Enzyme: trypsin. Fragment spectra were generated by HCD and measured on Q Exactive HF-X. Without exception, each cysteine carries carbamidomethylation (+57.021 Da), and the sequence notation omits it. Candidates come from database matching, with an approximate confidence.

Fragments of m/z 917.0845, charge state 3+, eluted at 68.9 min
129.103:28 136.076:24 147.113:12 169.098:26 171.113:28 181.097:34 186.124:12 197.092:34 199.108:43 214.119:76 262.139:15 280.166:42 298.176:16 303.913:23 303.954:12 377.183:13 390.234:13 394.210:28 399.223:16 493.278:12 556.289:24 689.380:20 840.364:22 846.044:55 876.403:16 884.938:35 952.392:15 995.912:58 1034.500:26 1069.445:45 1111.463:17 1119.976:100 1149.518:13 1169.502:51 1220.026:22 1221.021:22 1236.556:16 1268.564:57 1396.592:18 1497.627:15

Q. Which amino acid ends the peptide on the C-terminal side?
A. K = lysine.

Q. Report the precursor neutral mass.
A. The expression (m/z − 1.00728) × 3 evaluates to 2748.232 Da.

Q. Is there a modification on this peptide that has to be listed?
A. No, nothing to report.

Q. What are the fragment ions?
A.
| m/z | ion |
|---|---|
| 129.103 | y1-H2O |
| 136.076 | imm. Y |
| 147.113 | y1 |
| 171.113 | int GL |
| 181.097 | int PT-H2O |
| 186.124 | a2 |
| 197.092 | b2-NH3 |
| 199.108 | int PT |
| 214.119 | b2 |
| 262.139 | y2 |
| 280.166 | int PTV-H2O |
| 298.176 | int PTV |
| 390.234 | y3 |
| 394.210 | b4-H2O |
| 399.223 | int PTVT |
| 493.278 | b5-H2O |
| 689.380 | y6 |
| 846.044 | y22³⁺ |
| 952.392 | y16²⁺ |
| 995.912 | y17²⁺ |
| 1034.500 | y9 |
| 1069.445 | y18²⁺ |
| 1111.463 | y19-NH3²⁺ |
| 1119.976 | y19²⁺ |
| 1149.518 | y10 |
| 1169.502 | y20²⁺ |
| 1220.026 | y21²⁺ |
| 1236.556 | y11 |
| 1268.564 | y22²⁺ |
| 1396.592 | y12 |
| 1497.627 | y13 |

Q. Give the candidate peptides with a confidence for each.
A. {"VNPTVTFSENYTCSDSEEGLEKDK": "probable"}